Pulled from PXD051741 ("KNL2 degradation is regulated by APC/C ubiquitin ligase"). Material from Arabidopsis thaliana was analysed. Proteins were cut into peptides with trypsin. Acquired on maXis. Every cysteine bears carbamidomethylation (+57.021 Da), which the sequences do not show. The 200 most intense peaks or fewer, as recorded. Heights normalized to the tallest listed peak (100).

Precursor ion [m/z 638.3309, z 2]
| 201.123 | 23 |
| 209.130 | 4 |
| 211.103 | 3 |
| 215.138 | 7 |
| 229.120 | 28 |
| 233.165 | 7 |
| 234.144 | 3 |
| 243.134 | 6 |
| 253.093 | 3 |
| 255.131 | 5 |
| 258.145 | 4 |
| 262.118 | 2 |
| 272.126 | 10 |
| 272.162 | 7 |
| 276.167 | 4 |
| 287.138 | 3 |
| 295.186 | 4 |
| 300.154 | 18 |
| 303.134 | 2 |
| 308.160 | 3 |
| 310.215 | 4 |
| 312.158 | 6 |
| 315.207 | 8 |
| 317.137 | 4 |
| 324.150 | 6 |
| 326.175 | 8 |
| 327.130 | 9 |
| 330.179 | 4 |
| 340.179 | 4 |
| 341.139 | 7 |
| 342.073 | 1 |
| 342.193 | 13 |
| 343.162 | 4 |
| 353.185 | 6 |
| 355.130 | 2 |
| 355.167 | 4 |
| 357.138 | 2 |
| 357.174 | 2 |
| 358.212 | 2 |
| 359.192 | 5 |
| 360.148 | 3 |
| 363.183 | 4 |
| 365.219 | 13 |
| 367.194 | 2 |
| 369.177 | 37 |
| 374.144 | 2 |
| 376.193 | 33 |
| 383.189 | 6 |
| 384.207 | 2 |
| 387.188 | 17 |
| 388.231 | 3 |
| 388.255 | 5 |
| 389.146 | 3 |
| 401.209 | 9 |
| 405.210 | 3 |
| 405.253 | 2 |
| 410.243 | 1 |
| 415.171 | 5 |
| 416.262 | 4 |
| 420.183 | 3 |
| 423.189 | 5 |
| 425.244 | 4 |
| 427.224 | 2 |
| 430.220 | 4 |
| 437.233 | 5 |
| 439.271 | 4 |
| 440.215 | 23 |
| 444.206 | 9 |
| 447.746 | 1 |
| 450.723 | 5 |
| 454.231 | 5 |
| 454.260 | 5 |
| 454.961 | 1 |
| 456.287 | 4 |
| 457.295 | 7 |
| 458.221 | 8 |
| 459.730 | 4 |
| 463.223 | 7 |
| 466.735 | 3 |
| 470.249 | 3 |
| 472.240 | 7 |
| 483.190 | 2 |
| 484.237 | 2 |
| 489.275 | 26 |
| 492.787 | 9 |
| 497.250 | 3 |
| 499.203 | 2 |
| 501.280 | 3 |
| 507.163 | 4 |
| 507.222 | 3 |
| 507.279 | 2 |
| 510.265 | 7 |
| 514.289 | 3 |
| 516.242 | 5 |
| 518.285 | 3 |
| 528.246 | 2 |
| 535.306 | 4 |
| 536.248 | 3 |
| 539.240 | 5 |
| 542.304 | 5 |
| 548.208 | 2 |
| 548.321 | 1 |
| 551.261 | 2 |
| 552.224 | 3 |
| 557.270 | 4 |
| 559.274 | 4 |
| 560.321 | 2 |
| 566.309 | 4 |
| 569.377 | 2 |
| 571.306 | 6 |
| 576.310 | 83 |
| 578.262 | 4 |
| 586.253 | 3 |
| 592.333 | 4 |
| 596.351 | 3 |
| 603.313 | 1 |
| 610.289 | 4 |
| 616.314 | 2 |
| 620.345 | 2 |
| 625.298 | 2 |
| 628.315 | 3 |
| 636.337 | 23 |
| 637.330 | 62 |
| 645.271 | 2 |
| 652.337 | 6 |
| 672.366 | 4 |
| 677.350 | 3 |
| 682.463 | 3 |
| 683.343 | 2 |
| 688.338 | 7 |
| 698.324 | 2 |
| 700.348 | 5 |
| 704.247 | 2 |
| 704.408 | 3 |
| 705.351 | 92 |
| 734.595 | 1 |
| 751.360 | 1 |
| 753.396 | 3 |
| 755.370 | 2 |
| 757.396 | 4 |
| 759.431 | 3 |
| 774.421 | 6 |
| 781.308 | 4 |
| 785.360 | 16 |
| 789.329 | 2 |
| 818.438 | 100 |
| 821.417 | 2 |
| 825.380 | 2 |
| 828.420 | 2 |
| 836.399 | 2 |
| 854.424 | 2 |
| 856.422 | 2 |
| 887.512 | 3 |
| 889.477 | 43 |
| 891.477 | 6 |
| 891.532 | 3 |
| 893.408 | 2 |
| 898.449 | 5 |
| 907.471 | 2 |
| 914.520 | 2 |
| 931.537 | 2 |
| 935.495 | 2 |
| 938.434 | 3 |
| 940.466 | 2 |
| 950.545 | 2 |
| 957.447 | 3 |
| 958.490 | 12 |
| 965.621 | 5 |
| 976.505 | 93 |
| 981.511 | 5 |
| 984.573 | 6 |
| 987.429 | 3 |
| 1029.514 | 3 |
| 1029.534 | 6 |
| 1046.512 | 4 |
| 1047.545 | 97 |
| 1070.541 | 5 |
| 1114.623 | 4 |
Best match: DIASALESISNR (almost certain)
Molecular formula: C52H90N16O21
Precursor error: +0.5 ppm
Backbone bonds with an ion: 8 of 11
Observed mass: 1274.647 Da
Residues whose order the peaks leave open: D1-I2, S10-R12
Fragment assignments: y3 +SNR (376.19) | y4 +I (489.28) | y5 +S (576.31) | y6 +E (705.35) | y6²⁺ (353.19) | y7 +L (818.44) | y8 +A (889.48) | y9 +S (976.51) | y10 +A (1047.55) | b2 +DI (229.12) | b3 +A (300.15) | b4 +S (387.19) | b5 +A (458.22) | b6 +L (571.31) | b7 +E (700.35) | y5-NH3 (559.27) | y6-NH3 (688.34) | y7-NH3²⁺ (401.21) | y9-H2O (958.49) | y10-H2O (1029.53) | b4-H2O (369.18) | b5-H2O (440.22) | a2 (201.12) | a3 (272.16) | a4 (359.19) | internal LE-CO (215.14) | internal LE (243.13)